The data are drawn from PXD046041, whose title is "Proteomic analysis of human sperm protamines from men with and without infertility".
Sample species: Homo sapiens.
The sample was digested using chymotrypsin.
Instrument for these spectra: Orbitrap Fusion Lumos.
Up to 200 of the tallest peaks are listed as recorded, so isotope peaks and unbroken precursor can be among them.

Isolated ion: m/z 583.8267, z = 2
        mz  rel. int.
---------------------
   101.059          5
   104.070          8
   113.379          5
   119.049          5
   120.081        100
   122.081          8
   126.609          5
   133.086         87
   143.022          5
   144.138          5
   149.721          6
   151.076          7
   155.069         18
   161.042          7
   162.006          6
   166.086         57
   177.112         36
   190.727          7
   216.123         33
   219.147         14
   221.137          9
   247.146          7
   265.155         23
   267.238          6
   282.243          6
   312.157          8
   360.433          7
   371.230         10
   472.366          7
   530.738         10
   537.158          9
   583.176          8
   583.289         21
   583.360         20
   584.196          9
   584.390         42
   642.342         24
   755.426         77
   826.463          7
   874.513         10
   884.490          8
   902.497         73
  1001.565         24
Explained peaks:
m/z 166.086: y(1) +F
m/z 265.155: y(2) +V
m/z 642.342: b(6)
m/z 755.426: b(7) +I
m/z 902.497: b(8) +F
m/z 1001.565: b(9) +V
m/z 247.146: y(2)-H2O
m/z 884.490: b(8)-H2O
m/z 312.157: int PDV
m/z 120.081: imm. F
Suggested sequence: KTTPDVIFVF [90%]
Calculated mass: 1165.6383 Da | Cleavages seen: 4 of 9 | Protein: Small ribosomal subunit protein eS24 (RPS24, P62847) | Protein positions: 49-58 | Measured neutral mass: 1165.639 Da